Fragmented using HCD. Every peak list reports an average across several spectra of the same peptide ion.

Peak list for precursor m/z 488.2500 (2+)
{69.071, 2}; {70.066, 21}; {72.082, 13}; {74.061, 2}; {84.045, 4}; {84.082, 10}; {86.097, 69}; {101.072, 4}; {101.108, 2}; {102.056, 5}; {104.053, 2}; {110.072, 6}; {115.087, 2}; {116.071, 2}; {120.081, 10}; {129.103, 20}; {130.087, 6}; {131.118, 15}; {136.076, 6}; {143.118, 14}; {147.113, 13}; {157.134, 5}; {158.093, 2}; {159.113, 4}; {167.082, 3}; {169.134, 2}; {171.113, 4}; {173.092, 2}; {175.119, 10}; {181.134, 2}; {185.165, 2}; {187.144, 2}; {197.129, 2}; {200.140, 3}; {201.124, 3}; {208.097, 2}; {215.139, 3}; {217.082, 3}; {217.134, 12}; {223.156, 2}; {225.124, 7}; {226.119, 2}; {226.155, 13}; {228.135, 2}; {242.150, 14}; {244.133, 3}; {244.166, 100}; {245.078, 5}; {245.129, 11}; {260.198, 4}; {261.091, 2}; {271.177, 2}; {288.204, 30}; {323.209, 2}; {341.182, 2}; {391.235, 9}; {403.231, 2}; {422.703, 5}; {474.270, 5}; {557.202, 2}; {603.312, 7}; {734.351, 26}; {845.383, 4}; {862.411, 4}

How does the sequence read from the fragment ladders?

The precursor has m/z 488.2500 and charge 2+, which gives a neutral mass of 974.485 Da.

In the y series, reading runs from the C-terminus and begins at water plus a proton (19.018):
y1 175.119: +156.101 = R
y2 288.204: +113.085 = L/I
y3 403.231: +115.027 = D
y4 474.270: +71.039 = A
y5 603.312: +129.042 = E
y6 734.351: +131.039 = M
y7 862.411: +128.060 = Q
Subtracting the last y ion from MH+: 113.08 = L/I

Answer: the peptide is IQMEADLR, with calculated mass 974.486 Da. The steps do not tell L from I, so the letters chosen there are not shown by the ladders.

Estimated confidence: near certain, 99%
Annotated peaks: immonium L/I at 86.097 | y2 at 288.204 | y6 at 734.351 | b2 at 242.150 | y1 at 175.119 | y5 at 603.312 | b2-NH3 at 225.124 | y4 at 474.270 | y7-H2O²⁺ at 422.703 | immonium E at 102.056 | immonium E-H2O at 84.045 | y7-NH3 at 845.383 | immonium Q at 101.072 | y7 at 862.411 | immonium M at 104.053 | y3 at 403.231 | y1-NH3 at 158.093 | y2-NH3 at 271.177